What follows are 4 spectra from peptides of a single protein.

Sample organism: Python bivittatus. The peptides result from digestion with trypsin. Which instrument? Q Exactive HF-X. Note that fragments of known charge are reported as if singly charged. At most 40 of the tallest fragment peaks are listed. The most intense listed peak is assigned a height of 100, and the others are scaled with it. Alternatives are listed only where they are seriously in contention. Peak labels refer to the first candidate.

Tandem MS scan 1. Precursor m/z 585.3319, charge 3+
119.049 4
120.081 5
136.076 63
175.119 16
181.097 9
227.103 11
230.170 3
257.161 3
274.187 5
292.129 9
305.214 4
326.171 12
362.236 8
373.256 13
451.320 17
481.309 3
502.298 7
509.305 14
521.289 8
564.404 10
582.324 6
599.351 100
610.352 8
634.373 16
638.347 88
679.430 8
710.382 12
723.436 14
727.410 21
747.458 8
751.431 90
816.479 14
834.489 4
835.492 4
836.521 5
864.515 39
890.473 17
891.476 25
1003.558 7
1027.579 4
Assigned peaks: 175.119 y1 +R; 274.187 y2 +V; 373.256 y3 +V; 502.298 y4 +E; 599.351 y5 +P; 727.410 y6 +Q; 890.473 y7 +Y; 1003.558 y8 +L; 362.236 b1 +[+304.2071]-G; 509.305 b2 +F; 638.347 b3 +E; 751.431 b4 +L; 864.515 b5 +L; 1027.579 b6 +Y; 257.161 y2-NH3; 582.324 y5-NH3; 710.382 y6-NH3; 481.309 a2; 610.352 a3; 723.436 a4; 836.521 a5; 227.103 int(PE); 292.129 int(YQ); 326.171 int(PEV); 120.081 imm(F); 136.076 imm(Y); 305.214 tag ion
Putative peptide: [+304.2071]-GFELLYQPEVVR - 0.99

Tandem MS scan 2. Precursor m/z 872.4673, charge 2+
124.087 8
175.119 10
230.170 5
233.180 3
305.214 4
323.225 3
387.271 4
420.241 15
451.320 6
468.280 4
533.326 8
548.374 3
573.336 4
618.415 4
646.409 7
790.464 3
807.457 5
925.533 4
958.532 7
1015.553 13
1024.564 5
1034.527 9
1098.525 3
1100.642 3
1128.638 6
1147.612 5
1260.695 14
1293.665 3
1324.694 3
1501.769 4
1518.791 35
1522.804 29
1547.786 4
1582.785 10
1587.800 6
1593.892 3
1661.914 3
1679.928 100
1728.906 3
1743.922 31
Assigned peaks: 175.119 y1 +R; 387.271 y3 +LV; 573.336 y5 +GE; 1098.525 y10; 1324.694 y12 +LI; 420.241 b1 +[+304.2071]-D; 533.326 b2 +L; 646.409 b3 +I; 790.464 b5 +GS; 1024.564 b7 +YA; 1034.527 y10-CH4SO; 1147.612 y11-CH4SO; 1260.695 y12-CH4SO; 1293.665 b10-CH4SO; 618.415 a3; 1743.922 precursor; 305.214 tag ion
Putative peptide: [+304.2071]-DLIGSYAM[+15.9949]GELVR - 0.99

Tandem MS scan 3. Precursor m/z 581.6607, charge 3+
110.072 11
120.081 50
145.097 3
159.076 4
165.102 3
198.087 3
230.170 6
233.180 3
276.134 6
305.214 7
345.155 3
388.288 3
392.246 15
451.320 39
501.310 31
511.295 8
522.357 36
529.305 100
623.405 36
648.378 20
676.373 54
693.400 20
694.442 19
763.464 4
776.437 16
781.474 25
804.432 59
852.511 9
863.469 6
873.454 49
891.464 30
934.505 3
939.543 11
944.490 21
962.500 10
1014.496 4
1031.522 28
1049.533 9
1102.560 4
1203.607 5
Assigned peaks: 451.320 y1 +K[+304.2071]; 522.357 y2 +A; 623.405 y3 +T; 694.442 y4 +A; 781.474 y5 +S; 852.511 y6 +A; 939.543 y7 +S; 392.246 b1 +[+304.2071]-S; 529.305 b2 +H; 676.373 b3 +F; 804.432 b4 +Q; 891.464 b5 +S; 962.500 b6 +A; 1049.533 b7 +S; 763.464 y5-H2O; 511.295 b2-H2O; 873.454 b5-H2O; 944.490 b6-H2O; 1031.522 b7-H2O; 1102.560 b8-H2O; 1203.607 b9-H2O; 501.310 a2; 648.378 a3; 776.437 a4; 863.469 a5; 934.505 a6; 159.076 int(SA); 276.134 int(FQ); 110.072 imm(H); 120.081 imm(F); 305.214 tag ion
Putative peptide: [+304.2071]-SHFQSASATAK[+304.2071] - 0.99

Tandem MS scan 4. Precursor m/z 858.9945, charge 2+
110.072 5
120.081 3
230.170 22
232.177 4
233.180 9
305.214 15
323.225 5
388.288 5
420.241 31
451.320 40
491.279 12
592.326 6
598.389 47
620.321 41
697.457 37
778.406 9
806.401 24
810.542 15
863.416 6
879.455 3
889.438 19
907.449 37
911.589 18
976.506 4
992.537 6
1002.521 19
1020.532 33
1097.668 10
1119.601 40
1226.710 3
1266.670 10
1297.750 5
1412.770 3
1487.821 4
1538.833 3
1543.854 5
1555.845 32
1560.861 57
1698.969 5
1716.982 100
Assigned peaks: 451.320 y1 +K[+304.2071]; 598.389 y2 +F; 697.457 y3 +V; 810.542 y4 +I; 911.589 y5 +T; 1097.668 y6 +W; 1226.710 y7 +E; 1297.750 y8 +A; 420.241 b1 +[+304.2071]-D; 491.279 b2 +A; 620.321 b3 +E; 806.401 b4 +W; 907.449 b5 +T; 1020.532 b6 +I; 1119.601 b7 +V; 1266.670 b8 +F; 889.438 b5-H2O; 1002.521 b6-H2O; 592.326 a3; 778.406 a4; 879.455 a5; 992.537 a6; 1716.982 precursor; 120.081 imm(F); 305.214 tag ion
Putative peptide: [+304.2071]-DAEWTIVFK[+304.2071] - 0.99

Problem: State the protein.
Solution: Armadillo repeat protein deleted in velo-cardio-facial syndrome isoform X1 (ARVCF, A0A9F5MR08).

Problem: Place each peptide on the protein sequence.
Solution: DAEWTIVFK (541-549), GFELLYQPEVVR (677-688), DLIGSYAMGELVR (767-779), SHFQSASATAK (868-878).

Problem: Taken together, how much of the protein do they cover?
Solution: Coverage 5% (45/983 residues).